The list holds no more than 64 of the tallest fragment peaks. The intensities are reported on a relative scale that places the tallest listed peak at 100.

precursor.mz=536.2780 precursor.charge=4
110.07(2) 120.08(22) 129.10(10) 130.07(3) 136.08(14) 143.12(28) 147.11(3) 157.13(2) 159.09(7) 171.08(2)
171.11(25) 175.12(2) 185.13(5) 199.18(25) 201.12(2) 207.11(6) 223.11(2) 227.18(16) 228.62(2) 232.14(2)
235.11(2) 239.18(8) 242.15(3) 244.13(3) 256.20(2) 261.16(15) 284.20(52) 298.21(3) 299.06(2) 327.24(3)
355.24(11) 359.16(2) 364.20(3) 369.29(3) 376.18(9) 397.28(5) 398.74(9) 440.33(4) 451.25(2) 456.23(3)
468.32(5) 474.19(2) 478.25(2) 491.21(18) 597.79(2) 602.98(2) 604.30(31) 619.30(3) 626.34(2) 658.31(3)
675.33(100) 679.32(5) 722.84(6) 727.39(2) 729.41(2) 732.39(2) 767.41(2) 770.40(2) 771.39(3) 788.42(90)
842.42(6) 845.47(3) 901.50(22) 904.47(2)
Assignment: FSTGANRPGIWIDTGIH[Carbamidomethyl]SR
Confidence in the match: 20%
Next best: FSTGANRPGIWIDTGLH[Carbamidomethyl]SR, 20%
Annotated peaks (first sequence):
y1	175.12
y3	456.23
y3(2+)	228.62
y5	626.34
y6	727.39
y6(2+)	364.20
y7	842.42
y8(2+)	478.25
y16(3+)	602.98
b2	235.11
a2	207.11
immonium H	110.07
immonium F	120.08
immonium W	159.09

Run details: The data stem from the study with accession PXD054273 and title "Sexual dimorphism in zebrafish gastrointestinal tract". Taxon: Danio rerio. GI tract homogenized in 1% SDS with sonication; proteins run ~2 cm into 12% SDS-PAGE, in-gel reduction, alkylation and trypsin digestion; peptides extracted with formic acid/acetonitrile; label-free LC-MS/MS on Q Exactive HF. The sample: material: gastrointestinal tract. The enzyme used for digestion was trypsin. Instrument and fragmentation method: Q Exactive HF, HCD.